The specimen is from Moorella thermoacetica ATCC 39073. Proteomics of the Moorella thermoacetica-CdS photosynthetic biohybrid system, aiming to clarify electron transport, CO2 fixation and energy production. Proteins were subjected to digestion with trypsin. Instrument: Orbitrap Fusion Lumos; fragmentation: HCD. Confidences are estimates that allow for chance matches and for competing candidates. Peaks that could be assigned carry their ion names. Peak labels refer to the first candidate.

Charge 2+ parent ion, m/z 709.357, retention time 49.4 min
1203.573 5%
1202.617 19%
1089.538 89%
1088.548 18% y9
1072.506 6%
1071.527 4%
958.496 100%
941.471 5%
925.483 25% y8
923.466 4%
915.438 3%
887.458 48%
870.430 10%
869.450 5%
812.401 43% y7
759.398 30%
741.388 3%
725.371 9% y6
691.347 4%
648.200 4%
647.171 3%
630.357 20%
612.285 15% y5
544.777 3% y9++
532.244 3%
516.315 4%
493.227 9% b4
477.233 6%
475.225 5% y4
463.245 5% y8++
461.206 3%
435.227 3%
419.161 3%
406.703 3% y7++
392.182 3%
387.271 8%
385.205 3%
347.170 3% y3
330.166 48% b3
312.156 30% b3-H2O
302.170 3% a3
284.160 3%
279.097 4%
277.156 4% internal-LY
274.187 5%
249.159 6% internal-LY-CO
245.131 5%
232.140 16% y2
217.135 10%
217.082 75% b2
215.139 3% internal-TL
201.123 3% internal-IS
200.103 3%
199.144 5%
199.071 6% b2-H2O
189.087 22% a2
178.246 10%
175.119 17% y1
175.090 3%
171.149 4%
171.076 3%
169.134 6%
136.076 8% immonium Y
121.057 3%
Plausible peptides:
#1 DTLYISLHQDGR: 99%
Mods: none
Formula: C61H96N18O21
Intensity explained: 45%
Measured neutral mass: 1416.699 Da
Probable second peptide in the scan: SEIMAQENELVR (2+, m/z 709.85): y2 274.187, y3 387.271, b4 461.206, y4 516.315, b5 532.244, y5 630.357, y6 759.398, y7 887.458, y8 958.496, y9 1089.538, y10 1202.617